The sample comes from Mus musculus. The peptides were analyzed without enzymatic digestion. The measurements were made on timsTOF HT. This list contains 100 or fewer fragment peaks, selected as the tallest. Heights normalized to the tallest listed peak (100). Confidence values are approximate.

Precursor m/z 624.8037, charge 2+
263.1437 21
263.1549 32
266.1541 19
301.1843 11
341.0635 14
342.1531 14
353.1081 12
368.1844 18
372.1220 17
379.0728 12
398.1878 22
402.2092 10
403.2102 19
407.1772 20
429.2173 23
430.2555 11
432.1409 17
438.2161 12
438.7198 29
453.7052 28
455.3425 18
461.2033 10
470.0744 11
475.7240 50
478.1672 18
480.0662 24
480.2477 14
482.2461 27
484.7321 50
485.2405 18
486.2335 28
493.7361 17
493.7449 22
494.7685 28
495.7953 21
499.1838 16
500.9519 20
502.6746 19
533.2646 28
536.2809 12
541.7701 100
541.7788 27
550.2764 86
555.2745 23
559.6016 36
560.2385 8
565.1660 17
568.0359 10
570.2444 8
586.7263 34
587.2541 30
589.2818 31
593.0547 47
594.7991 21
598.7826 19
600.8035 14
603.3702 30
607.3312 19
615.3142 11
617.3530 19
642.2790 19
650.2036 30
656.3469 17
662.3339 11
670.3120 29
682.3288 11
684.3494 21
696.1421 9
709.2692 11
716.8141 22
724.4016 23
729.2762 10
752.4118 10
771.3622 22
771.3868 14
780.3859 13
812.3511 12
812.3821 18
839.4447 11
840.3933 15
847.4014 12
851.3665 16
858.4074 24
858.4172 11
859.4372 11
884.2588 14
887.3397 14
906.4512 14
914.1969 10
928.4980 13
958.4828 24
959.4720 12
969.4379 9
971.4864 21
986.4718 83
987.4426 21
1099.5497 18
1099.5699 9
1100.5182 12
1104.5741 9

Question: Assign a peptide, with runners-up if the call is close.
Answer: GTSRPQGSSQLM
Assignment confidence: secure

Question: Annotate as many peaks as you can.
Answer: y2 +LM 263.14, y8 847.40, b4 402.21, b7 +PQG 684.35, b8 +S 771.36, b9 +S 858.41, b10 +Q 986.47, b10^2 493.74, b11 +L 1099.55, b11^2 550.28, y4-17 461.20, b9-18 840.39, b10-17 969.44, b10-18^2 484.73, b11-17^2 541.77, a7 656.35

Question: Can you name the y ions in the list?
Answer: y2 and y8.

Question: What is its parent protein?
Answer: ELL-associated factor 1 (Eaf1, Q9D4C5), residues 239 to 250.